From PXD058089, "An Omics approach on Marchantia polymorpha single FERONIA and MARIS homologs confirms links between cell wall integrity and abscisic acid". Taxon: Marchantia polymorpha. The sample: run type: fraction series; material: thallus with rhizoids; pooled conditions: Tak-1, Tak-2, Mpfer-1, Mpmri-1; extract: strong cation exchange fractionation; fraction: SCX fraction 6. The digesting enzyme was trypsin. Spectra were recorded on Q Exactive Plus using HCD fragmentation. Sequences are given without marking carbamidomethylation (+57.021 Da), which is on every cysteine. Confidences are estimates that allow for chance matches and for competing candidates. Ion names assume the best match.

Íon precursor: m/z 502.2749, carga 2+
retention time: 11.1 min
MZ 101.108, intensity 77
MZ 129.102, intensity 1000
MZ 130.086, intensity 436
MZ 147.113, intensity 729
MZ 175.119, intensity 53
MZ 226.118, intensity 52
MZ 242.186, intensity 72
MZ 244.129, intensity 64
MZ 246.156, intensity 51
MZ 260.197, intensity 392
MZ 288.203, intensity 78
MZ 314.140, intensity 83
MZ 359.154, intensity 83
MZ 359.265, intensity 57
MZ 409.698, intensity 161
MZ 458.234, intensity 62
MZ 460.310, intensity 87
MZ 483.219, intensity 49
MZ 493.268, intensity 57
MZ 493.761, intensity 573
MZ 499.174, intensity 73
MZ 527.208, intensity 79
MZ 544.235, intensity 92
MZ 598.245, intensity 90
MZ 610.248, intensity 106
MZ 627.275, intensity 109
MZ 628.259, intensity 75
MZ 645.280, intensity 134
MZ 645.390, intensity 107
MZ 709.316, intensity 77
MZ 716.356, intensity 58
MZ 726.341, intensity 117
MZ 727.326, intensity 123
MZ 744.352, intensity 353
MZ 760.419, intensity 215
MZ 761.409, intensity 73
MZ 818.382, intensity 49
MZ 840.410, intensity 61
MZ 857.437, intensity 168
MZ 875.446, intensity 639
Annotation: y_1 = 147.113, y_2 = 260.197, y_3 = 359.265, y_4 = 460.310, y_6 = 645.390, y_7 = 760.419, y_8 = 875.446, b_2 = 244.129, b_3 = 359.154, b_5 = 544.235, b_6 = 645.280, b_7 = 744.352, b_8 = 857.437, y_1-H2O = 129.102, y_1-NH3 = 130.086, y_2-H2O = 242.186, b_2-H2O = 226.118, b_5-NH3 = 527.208, b_6-H2O = 627.275, b_6-NH3 = 628.259, b_6-H2O++ = 314.140, b_7-H2O = 726.341, b_7-NH3 = 727.326, b_8-NH3 = 840.410, a_1 = 101.108, a_7 = 716.356, precursor-H2O++ = 493.268, precursor-NH3++ = 493.761
Top candidate: KDDNATVLK [very strong, 99%]
Modifications: none; Mass error: +0.7 ppm; Matched intensity: 87%; Cleavages seen: 7 of 8; Neutral mass: 1002.535 Da; Stretches of unproven order: N4-A5